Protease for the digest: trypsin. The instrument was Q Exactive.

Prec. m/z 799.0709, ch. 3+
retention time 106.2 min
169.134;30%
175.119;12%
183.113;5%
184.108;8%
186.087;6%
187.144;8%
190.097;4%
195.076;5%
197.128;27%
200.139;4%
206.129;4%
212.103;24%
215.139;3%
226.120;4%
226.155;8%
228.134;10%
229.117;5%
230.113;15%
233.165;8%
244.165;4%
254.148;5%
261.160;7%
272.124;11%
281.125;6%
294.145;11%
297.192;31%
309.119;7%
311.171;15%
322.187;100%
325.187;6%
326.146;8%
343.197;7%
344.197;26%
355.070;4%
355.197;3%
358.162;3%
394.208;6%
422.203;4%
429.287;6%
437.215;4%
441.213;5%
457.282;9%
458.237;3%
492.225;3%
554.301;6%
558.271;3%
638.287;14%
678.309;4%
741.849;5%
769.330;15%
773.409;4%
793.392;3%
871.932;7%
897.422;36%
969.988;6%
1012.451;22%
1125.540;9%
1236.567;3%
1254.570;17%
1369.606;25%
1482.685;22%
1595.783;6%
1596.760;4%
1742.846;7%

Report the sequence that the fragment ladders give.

The precursor m/z of 799.0709 at charge 3+ translates to a neutral mass of 2394.191 Da.

Reading from the C-terminal end, the y series starts at water plus a proton (19.018):
y1 175.119: +156.101 = R
y2 322.187: +147.068 = F
y3 437.215: +115.028 = D
y5 638.287: +201.072 = maybe N + S; order not shown
y6 769.330: +131.043 = M
y7 897.422: +128.092 = K
y8 1012.451: +115.029 = D
y9 1125.540: +113.089 = L/I
y10 1254.570: +129.030 = E
y11 1369.606: +115.036 = D
y12 1482.685: +113.079 = L/I
y13 1595.783: +113.098 = L/I
y14 1742.846: +147.063 = F
What is left from the last y ion to MH+: 652.35 = a gap (residues unknown)

b ladder from the N-terminus, baseline proton = 1.007:
b? 230.113: +229.106 = maybe Q + T; order not shown
b? 343.197: +113.084 = L/I
b? 554.301: +211.104 = maybe N + P; order not shown

Between the cleavages of b 554.301 and y 1742.846, by the precursor mass: 99.06 = V

Result: <229.106>L<211.104>VFLLDELDKM<201.072>DFR, incomplete where a mass is shown. Leu and Ile weigh the same, so both are written L.

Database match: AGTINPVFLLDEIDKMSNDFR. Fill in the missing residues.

229.106: AGT, 229.106 by calculation
211.104: NP, 211.096 by calculation
201.072: SN, 201.075 by calculation
The whole peptide comes to 2394.189 Da, against 2394.191 measured.

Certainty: firm, 99%
Explained peaks:
175.119,y1
322.187,y2
437.215,y3
638.287,y5
769.330,y6
897.422,y7
1012.451,y8
1125.540,y9
1254.570,y10
1369.606,y11
1482.685,y12
741.849,y12^2
1595.783,y13
1742.846,y14
871.932,y14^2
969.988,y16^2
230.113,b3
343.197,b4
554.301,b6
1236.567,y10-18
212.103,b3-18
325.187,b4-18
793.392,precursor-17^3
169.134,int PV-28
187.144,int TI-28
197.128,int PV
200.139,int IN-28
215.139,int TI
228.134,int IN
229.117,int LD
233.165,int FL-28
261.160,int FL
311.171,int NPV
344.197,int PVF
358.162,int LDE
457.282,int PVFL
458.237,int NPVF